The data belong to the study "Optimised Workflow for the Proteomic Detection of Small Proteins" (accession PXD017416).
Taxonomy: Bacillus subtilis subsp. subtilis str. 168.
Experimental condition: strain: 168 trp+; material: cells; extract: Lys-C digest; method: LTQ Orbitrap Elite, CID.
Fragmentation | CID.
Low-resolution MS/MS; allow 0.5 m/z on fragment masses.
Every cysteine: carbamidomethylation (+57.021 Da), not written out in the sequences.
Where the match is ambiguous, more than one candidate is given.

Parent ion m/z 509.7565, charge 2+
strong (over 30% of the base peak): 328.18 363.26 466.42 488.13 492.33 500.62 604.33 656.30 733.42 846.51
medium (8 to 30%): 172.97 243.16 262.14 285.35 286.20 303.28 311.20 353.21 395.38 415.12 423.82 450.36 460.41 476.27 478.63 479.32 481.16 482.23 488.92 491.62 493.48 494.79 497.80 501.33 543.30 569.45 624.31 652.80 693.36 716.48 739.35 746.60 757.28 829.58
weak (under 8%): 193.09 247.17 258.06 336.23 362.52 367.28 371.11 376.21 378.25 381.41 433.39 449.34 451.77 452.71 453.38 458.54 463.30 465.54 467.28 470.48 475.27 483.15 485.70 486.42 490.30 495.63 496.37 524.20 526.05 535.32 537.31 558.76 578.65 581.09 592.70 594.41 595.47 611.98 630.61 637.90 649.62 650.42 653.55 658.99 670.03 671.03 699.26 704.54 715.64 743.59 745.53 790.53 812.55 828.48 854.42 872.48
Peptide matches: {"[Carbamyl]-ELEQLTDK": "90%"}
Modifications: carbamylation on the N-terminus; Calculated mass: 1017.4979 Da; Share of listed intensity explained: 38%; Bond coverage: 7 of 7; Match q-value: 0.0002; Protein: 5-methyltetrahydropteroyltriglutamate--homocysteine methyltransferase (metE, P80877); Position in protein: 399-406; Residues the ladder does not order: none
Labelled peaks:
846.51	y7
500.62	parent-H2O²⁺
733.42	y6
656.30	b5
363.26	y3
604.33	y5
415.12	b3
476.27	y4
757.28	b6
172.97	b1
262.14	y2
286.20	b2
423.82	y7²⁺
543.30	b4
739.35	b6-H2O
828.48	y7-H2O
854.42	b7-H2O
872.48	b7
258.06	a2